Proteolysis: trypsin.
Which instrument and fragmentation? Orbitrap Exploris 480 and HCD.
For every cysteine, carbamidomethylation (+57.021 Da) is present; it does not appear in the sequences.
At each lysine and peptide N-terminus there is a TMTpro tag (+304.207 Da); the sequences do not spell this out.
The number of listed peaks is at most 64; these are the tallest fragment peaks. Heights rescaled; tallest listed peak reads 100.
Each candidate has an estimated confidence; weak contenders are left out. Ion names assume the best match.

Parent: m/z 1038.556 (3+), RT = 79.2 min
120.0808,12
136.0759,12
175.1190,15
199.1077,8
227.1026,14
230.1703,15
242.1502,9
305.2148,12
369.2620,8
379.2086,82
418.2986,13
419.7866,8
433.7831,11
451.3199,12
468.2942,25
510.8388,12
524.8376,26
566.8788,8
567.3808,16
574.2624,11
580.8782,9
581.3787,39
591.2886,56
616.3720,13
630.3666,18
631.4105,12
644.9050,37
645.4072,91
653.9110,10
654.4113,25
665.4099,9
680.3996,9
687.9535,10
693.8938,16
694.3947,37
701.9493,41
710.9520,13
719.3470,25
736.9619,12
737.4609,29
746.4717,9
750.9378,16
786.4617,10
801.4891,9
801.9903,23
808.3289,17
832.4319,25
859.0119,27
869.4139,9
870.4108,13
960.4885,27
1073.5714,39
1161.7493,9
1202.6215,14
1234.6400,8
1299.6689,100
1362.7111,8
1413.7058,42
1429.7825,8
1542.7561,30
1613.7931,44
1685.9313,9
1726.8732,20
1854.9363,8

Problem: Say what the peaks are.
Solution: 175.1190 is y1 +R, 379.2086 is y3 +GF, 591.2886 is y5 +PD, 719.3470 is y6 +Q, 832.4319 is y7 +L, 960.4885 is y8 +Q, 1073.5714 is y9 +L, 1202.6215 is y10 +E, 1299.6689 is y11 +P, 1413.7058 is y12 +N, 1542.7561 is y13 +E, 1613.7931 is y14 +A, 1726.8732 is y15 +I, 1854.9363 is y16 +Q, 369.2620 is b1++ +K, 433.7831 is b2++ +E, 630.3666 is b5++ +S(ph)LL, 694.3947 is b6++ +Q, 750.9378 is b7++ +I, 786.4617 is b8++ +A, 574.2624 is y5-NH3, 468.2942 is b3-H3PO4++, 524.8376 is b4-H3PO4++, 1161.7493 is b5-H3PO4, 581.3787 is b5-H3PO4++, 645.4072 is b6-H3PO4++, 701.9493 is b7-H3PO4++, 737.4609 is b8-H3PO4++, 801.9903 is b9-H3PO4++, 859.0119 is b10-H3PO4++, 199.1077 is int PE-CO, 227.1026 is int PE, 242.1502 is int LQ, 120.0808 is Imm-F, 305.2148 is tag ion

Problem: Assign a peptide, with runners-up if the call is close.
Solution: KES(ph)LLQIAENPELQLQPDGFR [high]

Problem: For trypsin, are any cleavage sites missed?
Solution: missed=1; after K1.

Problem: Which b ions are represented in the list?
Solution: b1, b2, b5, b6, b7 and b8.

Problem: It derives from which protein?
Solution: Kelch domain-containing protein 7A (KLHDC7A, Q5VTJ3), residues 363 to 383.

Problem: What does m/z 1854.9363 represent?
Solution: m/z 1854.9363 is due to y16, that is, the last 16 residues (QIAENPELQLQPDGFR), charge 1+.